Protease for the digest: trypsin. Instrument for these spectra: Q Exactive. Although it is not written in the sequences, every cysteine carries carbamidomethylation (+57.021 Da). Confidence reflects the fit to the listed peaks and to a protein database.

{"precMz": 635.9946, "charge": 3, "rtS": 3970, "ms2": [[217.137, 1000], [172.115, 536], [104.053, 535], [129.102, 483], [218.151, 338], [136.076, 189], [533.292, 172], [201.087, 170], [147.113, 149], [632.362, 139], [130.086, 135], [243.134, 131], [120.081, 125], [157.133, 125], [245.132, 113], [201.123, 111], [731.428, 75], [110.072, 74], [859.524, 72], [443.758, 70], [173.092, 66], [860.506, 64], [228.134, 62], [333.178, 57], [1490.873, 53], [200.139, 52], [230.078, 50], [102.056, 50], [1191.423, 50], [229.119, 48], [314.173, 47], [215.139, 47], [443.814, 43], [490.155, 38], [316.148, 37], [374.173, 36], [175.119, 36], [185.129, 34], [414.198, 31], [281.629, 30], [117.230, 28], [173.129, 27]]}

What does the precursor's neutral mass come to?
It comes to 1904.962 Da, via (m/z − 1.00728) × 3.

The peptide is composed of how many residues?
17 residues.

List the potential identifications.
MLEALNDMEKVVSLDAK
Reliability: 99%

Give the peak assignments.
imm(E) at 102.056; imm(M) at 104.053; y1-H2O at 129.102; y1-NH3 at 130.086; y1 at 147.113; AL-CO internal at 157.133; EA-CO internal at 173.092; AL internal at 185.129; y2-H2O at 200.139; EA internal at 201.087; y2-NH3 at 201.123; LE-CO internal at 215.139; a2 at 217.137; y2 at 218.151; LN internal at 228.134; LD internal at 229.119; ND internal at 230.078; LE internal at 243.134; b2 at 245.132; LEA internal at 314.173; y3-NH3 at 316.148; y3 at 333.178; b3 at 374.173; ALND internal at 414.198; y5 at 533.292; y6 at 632.362; y7 at 731.428; y8 at 859.524